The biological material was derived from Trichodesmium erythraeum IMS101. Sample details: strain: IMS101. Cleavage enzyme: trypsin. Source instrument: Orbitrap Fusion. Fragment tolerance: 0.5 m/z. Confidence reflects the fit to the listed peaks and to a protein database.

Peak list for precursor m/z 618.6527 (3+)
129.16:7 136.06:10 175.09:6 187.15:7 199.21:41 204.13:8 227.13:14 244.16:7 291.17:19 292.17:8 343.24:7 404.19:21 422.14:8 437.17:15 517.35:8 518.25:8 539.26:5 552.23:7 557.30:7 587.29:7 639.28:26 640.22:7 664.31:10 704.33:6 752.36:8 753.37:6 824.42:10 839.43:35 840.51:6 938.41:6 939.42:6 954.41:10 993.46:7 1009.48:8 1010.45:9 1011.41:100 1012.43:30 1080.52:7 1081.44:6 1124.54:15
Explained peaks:
187.15,y2-NH3
204.13,y2
244.16,b6++
291.17,y3
343.24,b4
404.19,y4
517.35,y5
664.31,y6
824.42,y7
938.41,y8
1009.48,y9
1080.52,y10
1081.44,y10 13C
Proposed peptide: GAITSGSSLAANC[Carbamidomethyl]FIISGK
ID confidence: 99%
Modified residues: carbamidomethylation on C13; Elemental formula: C79H132N22O27S; Theoretical neutral mass: 1852.9353 Da; Error: +0.5 ppm; Matched intensity: 23%; Bond coverage: 11 of 18; From protein: Biotin carboxylase (Tery_2188, Q113A6); Observed mass: 1852.936 Da; Stretches of unproven order: G1-T4, S5-G6, S7-L9, G18-K19